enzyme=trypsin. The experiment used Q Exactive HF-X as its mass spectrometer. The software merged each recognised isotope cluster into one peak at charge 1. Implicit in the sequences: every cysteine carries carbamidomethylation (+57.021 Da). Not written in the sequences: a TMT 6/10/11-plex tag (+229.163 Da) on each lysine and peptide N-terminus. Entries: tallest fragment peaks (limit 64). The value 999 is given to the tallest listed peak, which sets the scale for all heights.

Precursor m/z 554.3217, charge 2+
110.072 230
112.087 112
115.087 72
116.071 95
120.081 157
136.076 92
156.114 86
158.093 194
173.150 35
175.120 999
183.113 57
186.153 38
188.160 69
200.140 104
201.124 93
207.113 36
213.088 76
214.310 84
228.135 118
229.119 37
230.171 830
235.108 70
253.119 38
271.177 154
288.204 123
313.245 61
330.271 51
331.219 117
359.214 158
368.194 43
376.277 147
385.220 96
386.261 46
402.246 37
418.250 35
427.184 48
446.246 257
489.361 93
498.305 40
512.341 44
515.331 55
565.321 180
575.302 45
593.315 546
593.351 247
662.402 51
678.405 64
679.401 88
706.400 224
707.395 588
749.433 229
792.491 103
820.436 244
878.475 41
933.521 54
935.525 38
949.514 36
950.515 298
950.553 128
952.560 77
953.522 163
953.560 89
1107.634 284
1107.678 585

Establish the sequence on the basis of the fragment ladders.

The precursor has m/z 554.3217 and charge 2+, which gives a neutral mass of 1106.629 Da.

Starting from water plus a proton (19.018), the y series reads from the C-terminus:
y1 175.120: +156.102 = R
y2 288.204: +113.084 = L/I
y3 402.246: +114.042 = N
y4 515.331: +113.085 = L/I
y5 662.402: +147.071 = F
y6 749.433: +87.031 = S
From the last y ion to the whole peptide (MH+): 358.20 = E with the terminal +229.16

Stepping through the b ions from the N-terminus, beginning from a proton (1.007):
b1 359.214: +358.207 = E with the terminal +229.16
b2 446.246: +87.032 = S
b3 593.315: +147.069 = F
b4 706.400: +113.085 = L/I
b5 820.436: +114.036 = N
b6 933.521: +113.085 = L/I
Beyond the last b ion, up to the whole peptide (MH+, less water): 156.10 = R

The assignment is ESFLNLR, and calculation gives its mass as 1106.629 Da. Telling L from I takes more than these masses.

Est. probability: 99%
Assigned peaks: 112.087 = imm R-NH3, 120.081 = imm F, 158.093 = y1-NH3+, 175.120 = y1+, 200.140 = internal-LN-CO, 207.113 = internal-SF-CO, 228.135 = internal-LN, 230.171 = whole tag, 235.108 = internal-SF, 271.177 = y2-NH3+, 288.204 = y2+, 331.219 = a1+, 359.214 = b1+, 385.220 = y3-NH3+, 402.246 = y3+, 418.250 = a2+, 446.246 = b2+, 498.305 = y4-NH3+, 515.331 = y4+, 565.321 = a3+, 575.302 = b3-H2O+, 593.315 = b3+, 662.402 = y5+, 678.405 = a4+, 706.400 = b4+, 749.433 = y6+, 820.436 = b5+, 933.521 = b6+, 1107.634 = precursor+